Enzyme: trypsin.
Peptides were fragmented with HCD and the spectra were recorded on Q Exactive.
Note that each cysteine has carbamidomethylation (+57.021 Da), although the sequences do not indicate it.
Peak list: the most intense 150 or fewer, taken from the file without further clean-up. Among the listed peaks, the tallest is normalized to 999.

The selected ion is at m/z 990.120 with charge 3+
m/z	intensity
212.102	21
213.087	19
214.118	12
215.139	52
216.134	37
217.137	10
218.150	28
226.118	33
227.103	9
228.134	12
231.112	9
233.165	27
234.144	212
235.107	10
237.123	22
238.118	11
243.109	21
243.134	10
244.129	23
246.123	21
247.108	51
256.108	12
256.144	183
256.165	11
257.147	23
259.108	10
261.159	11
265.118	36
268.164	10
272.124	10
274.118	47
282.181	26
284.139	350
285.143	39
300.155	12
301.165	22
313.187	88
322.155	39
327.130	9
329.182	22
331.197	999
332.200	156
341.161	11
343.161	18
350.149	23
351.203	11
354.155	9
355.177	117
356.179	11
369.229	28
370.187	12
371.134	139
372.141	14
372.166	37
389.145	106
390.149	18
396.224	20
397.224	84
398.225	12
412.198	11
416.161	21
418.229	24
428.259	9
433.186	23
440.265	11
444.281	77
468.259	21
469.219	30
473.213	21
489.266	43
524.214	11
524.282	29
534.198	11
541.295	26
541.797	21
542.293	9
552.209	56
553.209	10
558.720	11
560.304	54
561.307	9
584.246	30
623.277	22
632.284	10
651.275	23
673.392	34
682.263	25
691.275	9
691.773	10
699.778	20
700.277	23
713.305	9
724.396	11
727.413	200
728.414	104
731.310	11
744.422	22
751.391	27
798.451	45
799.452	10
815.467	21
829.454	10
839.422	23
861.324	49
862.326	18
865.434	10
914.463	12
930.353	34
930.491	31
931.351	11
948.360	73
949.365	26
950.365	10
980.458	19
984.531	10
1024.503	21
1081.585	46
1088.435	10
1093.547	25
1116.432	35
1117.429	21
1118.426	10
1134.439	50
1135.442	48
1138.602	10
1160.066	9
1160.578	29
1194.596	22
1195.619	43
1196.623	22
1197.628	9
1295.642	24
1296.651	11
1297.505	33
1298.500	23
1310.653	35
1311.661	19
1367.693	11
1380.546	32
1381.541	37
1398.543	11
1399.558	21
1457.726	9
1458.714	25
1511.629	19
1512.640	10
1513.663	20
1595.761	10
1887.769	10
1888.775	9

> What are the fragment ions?
212.102	internal-GGP
215.139	internal-TL
216.134	y2-H2O
217.137	y2-H2O iso1
233.165	internal-LF-CO
234.144	y2
235.107	b2
237.123	internal-YT-CO
246.123	internal-SW-CO
247.108	internal-YT-H2O
256.108	internal-SW-H2O
256.144	internal-PW-CO
257.147	internal-PW-CO iso1
261.159	internal-LF
265.118	internal-YT
274.118	internal-SW
284.139	internal-PW
285.143	internal-PW iso1
313.187	y3-H2O
322.155	internal-WY-CO
327.130	internal-DGGP
331.197	y3
332.200	y3 iso1
341.161	internal-GPW
350.149	internal-WY
354.155	b3-H2O
355.177	internal-PWA
356.179	internal-PWA iso1
372.166	b3
397.224	internal-PWI
398.225	internal-PWI iso1
412.198	internal-GPWA
444.281	y4
468.259	internal-APWI
473.213	b4
541.295	y9++
541.797	y9++ iso1
558.720	b9-H2O++
699.778	b11++
700.277	b11++ iso1
727.413	y6
728.414	y6 iso1
751.391	internal-PWAPWI
798.451	y7
799.452	y7 iso1
861.324	b7
862.326	b7 iso1
930.353	b8-H2O
931.351	b8-H2O iso1
948.360	b8
949.365	b8 iso1
950.365	b8 iso2
984.531	y8
1081.585	y9
1116.432	b9-H2O
1117.429	b9-H2O iso1
1118.426	b9-H2O iso2
1134.439	b9
1135.442	b9 iso1
1138.602	y10
1195.619	y11
1196.623	y11 iso1
1197.628	y11 iso2
1297.505	b10
1298.500	b10 iso1
1310.653	y12
1311.661	y12 iso1
1380.546	b11-H2O
1381.541	b11-H2O iso1
1398.543	b11
1457.726	y13
1511.629	b12
1512.640	b12 iso1
1887.769	b16
1888.775	b16 iso1

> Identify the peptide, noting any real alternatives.
AYHTCNNSWYTLFDGGPWAPWIPSK
Posterior probability: 99%
Also possible: none

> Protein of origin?
Uncharacterized protein (DW264_07755, A0A3R6K837, Roseburia intestinalis), residues 174 to 198; number of other genes with the same peptide: 9.

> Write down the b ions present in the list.
b2, b3, b4, b7, b8, b9, b10, b11, b12 and b16.